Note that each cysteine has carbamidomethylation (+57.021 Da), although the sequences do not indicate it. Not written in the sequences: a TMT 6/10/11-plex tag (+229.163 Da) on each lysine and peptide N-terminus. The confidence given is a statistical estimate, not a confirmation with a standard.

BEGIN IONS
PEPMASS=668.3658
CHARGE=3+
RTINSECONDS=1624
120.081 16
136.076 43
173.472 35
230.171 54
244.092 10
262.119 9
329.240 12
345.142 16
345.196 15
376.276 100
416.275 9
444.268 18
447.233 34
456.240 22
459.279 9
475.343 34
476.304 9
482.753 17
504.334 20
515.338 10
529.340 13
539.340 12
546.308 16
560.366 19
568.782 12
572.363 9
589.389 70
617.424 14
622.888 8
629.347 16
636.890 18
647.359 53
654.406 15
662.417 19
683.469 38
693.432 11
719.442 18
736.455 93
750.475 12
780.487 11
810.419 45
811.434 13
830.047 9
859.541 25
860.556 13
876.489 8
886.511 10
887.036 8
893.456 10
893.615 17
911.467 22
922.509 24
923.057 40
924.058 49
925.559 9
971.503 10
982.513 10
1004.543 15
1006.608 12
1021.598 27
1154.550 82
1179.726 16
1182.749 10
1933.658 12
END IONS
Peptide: ASASTYTAGDIFNVK
Assignment confidence: 0.99
Modifications: only the fixed ones | Chemical formula: C84[13C]8H145N19[15N]2O28 | Theoretical neutral mass: 2002.0777 Da | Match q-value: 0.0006 | Peptide ends: one end was not made by the enzyme
Fragment annotation: [(120.081, "immonium F"), (136.076, "immonium Y"), (230.171, "cleaved tag"), (244.092, "int(AGD)"), (262.119, "int(FN)"), (345.142, "int(TAGD)"), (376.276, "y1"), (459.279, "b3"), (475.343, "y2"), (546.308, "b4"), (572.363, "y3-NH3"), (589.389, "y3"), (629.347, "b5-H2O"), (647.359, "b5"), (736.455, "y4"), (810.419, "b6"), (893.456, "b7-H2O"), (911.467, "b7"), (982.513, "b8"), (1021.598, "y7"), (1154.550, "b10")]

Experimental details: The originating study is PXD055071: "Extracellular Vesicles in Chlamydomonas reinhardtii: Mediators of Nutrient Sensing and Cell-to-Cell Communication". Material from Chlamydomonas reinhardtii was analysed. Recorded for this sample: material: extracellular vesicles from culture medium. The digest was prepared with trypsin. Setup: Orbitrap Fusion, HCD.